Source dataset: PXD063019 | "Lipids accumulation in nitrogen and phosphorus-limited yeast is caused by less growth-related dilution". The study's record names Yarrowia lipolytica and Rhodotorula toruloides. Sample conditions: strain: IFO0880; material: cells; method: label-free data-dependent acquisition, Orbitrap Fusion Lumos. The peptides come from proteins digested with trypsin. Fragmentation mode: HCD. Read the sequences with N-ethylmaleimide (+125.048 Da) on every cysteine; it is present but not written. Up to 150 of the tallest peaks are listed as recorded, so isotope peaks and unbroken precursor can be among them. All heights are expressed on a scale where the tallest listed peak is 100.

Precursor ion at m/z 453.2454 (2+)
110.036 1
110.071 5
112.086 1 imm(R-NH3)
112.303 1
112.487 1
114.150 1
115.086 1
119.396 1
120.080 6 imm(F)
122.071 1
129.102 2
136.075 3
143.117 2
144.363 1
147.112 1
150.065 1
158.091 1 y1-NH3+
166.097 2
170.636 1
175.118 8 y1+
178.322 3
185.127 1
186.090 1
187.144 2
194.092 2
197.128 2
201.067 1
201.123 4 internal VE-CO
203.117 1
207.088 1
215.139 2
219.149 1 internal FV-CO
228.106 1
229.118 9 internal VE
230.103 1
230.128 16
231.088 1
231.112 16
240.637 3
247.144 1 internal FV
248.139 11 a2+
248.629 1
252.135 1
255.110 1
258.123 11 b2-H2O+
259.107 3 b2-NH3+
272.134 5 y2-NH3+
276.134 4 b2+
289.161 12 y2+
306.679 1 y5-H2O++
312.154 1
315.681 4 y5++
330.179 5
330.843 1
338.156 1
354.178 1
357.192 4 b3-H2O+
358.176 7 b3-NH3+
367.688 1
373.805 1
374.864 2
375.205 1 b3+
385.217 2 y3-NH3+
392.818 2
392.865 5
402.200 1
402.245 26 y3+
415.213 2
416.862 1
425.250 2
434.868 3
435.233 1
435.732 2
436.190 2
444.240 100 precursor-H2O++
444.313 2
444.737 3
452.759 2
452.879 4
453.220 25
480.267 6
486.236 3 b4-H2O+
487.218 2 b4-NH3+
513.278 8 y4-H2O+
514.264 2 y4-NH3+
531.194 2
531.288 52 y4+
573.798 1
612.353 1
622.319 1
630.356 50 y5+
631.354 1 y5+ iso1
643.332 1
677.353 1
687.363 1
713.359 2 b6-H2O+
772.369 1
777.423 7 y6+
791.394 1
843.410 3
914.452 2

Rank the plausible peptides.
1) QFVEINR 0.99

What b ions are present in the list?
b2 and b3.